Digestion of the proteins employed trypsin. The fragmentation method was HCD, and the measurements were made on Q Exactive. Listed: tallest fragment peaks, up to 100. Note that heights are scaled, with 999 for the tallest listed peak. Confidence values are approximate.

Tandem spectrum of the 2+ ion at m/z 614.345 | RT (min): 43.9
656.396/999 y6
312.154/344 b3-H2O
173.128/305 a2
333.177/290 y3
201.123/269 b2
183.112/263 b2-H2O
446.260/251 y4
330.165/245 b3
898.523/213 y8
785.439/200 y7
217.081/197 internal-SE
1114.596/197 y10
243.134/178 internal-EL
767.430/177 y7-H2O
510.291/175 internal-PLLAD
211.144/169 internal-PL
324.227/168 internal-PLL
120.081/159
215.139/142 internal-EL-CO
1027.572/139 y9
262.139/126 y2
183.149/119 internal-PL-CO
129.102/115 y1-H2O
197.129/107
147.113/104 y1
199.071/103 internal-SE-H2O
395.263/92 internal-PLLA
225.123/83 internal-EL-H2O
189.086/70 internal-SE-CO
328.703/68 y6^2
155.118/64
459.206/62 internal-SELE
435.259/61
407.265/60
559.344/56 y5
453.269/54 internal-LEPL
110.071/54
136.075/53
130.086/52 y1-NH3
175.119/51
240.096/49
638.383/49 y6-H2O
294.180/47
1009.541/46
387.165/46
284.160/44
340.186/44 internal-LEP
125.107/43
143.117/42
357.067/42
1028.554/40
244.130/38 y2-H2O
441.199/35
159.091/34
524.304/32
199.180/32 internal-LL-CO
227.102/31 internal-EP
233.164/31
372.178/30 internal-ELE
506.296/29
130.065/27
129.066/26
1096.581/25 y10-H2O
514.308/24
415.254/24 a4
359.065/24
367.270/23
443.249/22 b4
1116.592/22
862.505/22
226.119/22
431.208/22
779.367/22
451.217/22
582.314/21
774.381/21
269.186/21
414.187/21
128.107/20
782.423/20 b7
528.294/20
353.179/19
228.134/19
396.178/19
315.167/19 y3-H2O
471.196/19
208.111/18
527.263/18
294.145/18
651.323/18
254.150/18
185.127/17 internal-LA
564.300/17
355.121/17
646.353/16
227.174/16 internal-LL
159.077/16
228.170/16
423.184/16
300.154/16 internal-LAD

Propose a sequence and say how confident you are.
LSELEPLLADK, 99%

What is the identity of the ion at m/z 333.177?
The peak at m/z 333.177 is y3: the last 3 residues (ADK), charge 1+.

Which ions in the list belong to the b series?
b2, b3, b4 and b7.

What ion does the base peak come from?
m/z 656.396 is labelled y6, which refers to the last 6 residues (PLLADK), charge 1+.